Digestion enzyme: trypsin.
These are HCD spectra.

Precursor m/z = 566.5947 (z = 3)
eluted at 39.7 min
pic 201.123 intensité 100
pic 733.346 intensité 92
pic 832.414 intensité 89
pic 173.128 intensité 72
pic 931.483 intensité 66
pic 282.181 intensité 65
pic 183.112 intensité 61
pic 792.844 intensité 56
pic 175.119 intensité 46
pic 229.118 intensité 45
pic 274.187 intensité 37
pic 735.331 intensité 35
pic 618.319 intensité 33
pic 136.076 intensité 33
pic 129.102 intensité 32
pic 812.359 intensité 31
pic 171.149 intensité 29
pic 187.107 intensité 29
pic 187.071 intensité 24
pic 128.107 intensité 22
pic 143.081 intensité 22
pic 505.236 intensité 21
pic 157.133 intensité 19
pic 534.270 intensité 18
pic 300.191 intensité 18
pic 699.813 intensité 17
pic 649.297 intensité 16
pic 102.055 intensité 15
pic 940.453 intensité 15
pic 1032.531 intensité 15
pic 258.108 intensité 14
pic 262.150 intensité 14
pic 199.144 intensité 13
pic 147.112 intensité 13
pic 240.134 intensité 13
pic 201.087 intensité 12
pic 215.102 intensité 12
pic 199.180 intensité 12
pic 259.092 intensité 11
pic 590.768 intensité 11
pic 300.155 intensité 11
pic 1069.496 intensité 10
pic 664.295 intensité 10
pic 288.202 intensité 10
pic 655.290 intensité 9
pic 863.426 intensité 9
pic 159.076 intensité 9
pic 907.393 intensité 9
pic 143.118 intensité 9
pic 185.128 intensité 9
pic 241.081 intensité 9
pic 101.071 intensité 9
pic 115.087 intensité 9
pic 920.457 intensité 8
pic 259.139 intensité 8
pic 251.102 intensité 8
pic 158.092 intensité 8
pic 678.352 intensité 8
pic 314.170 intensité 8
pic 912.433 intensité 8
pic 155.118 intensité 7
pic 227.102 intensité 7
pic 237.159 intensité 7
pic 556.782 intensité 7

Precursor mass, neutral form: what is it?
The value is 1696.762 Da, the product of (m/z − 1.00728) and 3.

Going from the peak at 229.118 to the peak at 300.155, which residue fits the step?
The residue matching the gap of 71.037 is alanine (A), residue mass 71.037.

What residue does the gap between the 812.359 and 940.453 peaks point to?
Difference 128.094, in line with lysine (K) (residue mass 128.095).

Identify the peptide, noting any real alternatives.
IDAAEEEKYDMEVR - high, 99%

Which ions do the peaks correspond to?
102.055: imm. E; 136.076: imm. Y; 158.092: y1-NH3; 175.119: y1; 201.123: a2; 229.118: b2; 258.108: DAA internal; 274.187: y2; 300.155: b3; 534.270: y4; 590.768: y9-H2O²⁺; 649.297: y5; 655.290: y10-H2O²⁺; 664.295: y10²⁺; 699.813: y11²⁺; 735.331: y12²⁺; 792.844: y13²⁺; 812.359: y6; 940.453: y7; 1069.496: y8